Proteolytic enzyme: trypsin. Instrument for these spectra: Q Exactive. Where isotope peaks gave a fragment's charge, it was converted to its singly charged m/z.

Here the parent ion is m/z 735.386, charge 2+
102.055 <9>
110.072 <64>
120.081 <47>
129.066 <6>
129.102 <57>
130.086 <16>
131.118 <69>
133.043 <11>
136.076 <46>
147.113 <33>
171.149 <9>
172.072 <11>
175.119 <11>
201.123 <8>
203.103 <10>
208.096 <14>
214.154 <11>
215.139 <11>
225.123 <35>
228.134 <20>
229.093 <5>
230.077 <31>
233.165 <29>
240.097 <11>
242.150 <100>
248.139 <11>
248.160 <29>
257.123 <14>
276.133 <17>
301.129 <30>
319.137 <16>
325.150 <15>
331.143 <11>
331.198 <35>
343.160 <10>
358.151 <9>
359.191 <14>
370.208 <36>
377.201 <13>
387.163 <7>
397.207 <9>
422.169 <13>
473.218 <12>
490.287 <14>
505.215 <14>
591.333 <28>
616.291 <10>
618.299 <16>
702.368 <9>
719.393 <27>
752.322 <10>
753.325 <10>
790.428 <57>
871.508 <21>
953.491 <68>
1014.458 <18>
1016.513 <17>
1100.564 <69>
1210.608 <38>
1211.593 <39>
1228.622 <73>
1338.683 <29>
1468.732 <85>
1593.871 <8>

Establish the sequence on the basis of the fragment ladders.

Precursor at m/z 735.386 and 2+, hence neutral mass 1468.757 Da.

The y ions, taken from the C-terminus, build up from water plus a proton (19.018):
y1 147.113: +128.095 = K
y2 248.160: +101.047 = T
y3 377.201: +129.041 = E
y4 490.287: +113.086 = L/I
y5 591.333: +101.046 = T
y6 719.393: +128.060 = Q
y7 790.428: +71.035 = A
y8 953.491: +163.063 = Y
y9 1100.564: +147.073 = F
y10 1228.622: +128.058 = Q
Mass difference, last y ion to MH+: 241.14 = perhaps L/I + Q (order unknown)

Stepping through the b ions from the N-terminus, beginning from a proton (1.007):
b2 242.150: +241.143 = perhaps L/I + Q (order unknown)
b3 370.208: +128.058 = Q

From these steps alone: <241.143>QFYAQTLETK. L is written for L/I.

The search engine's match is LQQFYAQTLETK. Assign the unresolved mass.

Gap 241.143 -> LQ (241.143)
Peptide mass: 1468.756 Da (calculated).

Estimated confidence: confident
Peak identities:
147.113	y1
248.160	y2
377.201	y3
490.287	y4
591.333	y5
719.393	y6
790.428	y7
953.491	y8
1100.564	y9
1228.622	y10
242.150	b2
370.208	b3
129.102	y1-H2O
130.086	y1-NH3
359.191	y3-H2O
702.368	y6-NH3
1210.608	y10-H2O
1211.593	y10-NH3
1338.683	y11-H2O
225.123	b2-NH3
214.154	a2
215.139	TL internal
248.139	QF-CO internal
257.123	QQ internal
276.133	QF internal
102.055	immonium E
120.081	immonium F
136.076	immonium Y